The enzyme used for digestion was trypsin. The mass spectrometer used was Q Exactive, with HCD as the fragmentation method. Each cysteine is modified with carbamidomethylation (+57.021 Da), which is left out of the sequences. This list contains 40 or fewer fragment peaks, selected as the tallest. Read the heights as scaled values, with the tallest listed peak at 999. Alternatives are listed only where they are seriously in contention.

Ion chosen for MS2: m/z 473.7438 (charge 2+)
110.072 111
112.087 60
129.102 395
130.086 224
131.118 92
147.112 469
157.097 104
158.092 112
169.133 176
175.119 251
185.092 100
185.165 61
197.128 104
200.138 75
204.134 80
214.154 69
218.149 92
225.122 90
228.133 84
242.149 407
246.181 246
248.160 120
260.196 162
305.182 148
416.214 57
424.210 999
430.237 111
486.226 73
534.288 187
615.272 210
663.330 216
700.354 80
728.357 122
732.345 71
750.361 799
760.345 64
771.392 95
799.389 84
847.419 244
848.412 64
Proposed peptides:
  VPSETQTGK	99%
PTMs: none; Chemical formula: C39H67N11O16; Bond coverage: 7 of 8; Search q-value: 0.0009; Neutral mass: 945.473 Da; Order not shown by the fragments: T5-Q6
Marked peaks:
110.072 111 = unassigned
112.087 60 = unassigned
129.102 395 = y1-H2O
130.086 224 = y1-NH3
131.118 92 = unassigned
147.112 469 = y1
157.097 104 = internal PS-CO
158.092 112 = unassigned
169.133 176 = a2
175.119 251 = unassigned
185.092 100 = internal PS
185.165 61 = unassigned
197.128 104 = b2
200.138 75 = unassigned
204.134 80 = y2
214.154 69 = unassigned
218.149 92 = unassigned
225.122 90 = unassigned
228.133 84 = unassigned
242.149 407 = unassigned
246.181 246 = unassigned
248.160 120 = unassigned
260.196 162 = unassigned
305.182 148 = y3
416.214 57 = y4-NH3
424.210 999 = y8^2
430.237 111 = unassigned
486.226 73 = unassigned
534.288 187 = y5
615.272 210 = unassigned
663.330 216 = y6
700.354 80 = unassigned
728.357 122 = unassigned
732.345 71 = y7-H2O
750.361 799 = y7
760.345 64 = unassigned
771.392 95 = unassigned
799.389 84 = unassigned
847.419 244 = y8
848.412 64 = unassigned